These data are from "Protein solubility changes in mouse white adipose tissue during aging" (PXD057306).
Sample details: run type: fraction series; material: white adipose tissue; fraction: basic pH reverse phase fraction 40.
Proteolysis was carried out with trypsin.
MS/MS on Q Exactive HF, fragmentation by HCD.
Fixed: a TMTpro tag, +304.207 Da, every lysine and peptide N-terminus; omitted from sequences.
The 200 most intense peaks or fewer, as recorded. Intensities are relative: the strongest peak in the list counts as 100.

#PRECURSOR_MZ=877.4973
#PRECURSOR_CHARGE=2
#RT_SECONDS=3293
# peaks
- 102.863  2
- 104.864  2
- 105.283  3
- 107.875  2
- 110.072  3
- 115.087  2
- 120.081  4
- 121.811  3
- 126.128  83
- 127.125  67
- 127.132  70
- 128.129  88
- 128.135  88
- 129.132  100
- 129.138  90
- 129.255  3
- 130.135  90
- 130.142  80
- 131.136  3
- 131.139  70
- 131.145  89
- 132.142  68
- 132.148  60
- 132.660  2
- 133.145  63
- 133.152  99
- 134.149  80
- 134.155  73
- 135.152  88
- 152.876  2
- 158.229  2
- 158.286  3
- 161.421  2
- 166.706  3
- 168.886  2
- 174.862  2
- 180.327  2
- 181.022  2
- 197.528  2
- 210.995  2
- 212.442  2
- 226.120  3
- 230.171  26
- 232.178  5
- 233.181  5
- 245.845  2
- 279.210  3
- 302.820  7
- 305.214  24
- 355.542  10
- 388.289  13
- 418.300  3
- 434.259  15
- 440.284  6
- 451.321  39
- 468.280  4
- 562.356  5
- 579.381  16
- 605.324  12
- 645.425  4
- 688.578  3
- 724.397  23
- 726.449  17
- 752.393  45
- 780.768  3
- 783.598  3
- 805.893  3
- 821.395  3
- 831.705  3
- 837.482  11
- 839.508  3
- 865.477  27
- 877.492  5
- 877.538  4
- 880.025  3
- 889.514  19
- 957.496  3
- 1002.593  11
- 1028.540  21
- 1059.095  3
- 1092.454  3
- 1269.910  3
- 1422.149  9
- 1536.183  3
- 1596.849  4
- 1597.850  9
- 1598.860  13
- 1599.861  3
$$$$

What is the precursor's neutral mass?
Evaluating 2 × (m/z − 1.00728) gives 1752.980 Da.

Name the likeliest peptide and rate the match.
ENGFIYFQK [0.99]

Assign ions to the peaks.
y1+ +K	451.32
y2+ +Q	579.38
y3+ +F	726.45
y4+ +Y	889.51
y5+ +I	1002.59
b1+ +E	434.26
b3+ +NG	605.32
b4+ +F	752.39
b5+ +I	865.48
b6+ +Y	1028.54
y2-NH3+	562.36
a4+	724.40
a5+	837.48
prec++	877.49
F immonium	120.08
cleaved tag	305.21
tag reporter	126.13
tag reporter	127.13
tag reporter	127.13
tag reporter	128.13
tag reporter	128.14
tag reporter	129.13
tag reporter	129.14
tag reporter	130.14
tag reporter	130.14
tag reporter	131.14
tag reporter	131.14
tag reporter	131.15
tag reporter	132.14
tag reporter	132.15
tag reporter	133.15
tag reporter	133.15
tag reporter	134.15
tag reporter	134.16
tag reporter	135.15

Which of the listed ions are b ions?
b1, b3, b4, b5 and b6.

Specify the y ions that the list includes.
y1, y2, y3, y4 and y5.

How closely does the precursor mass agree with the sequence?
The computed m/z is 877.4921; the error is therefore +6.0 ppm.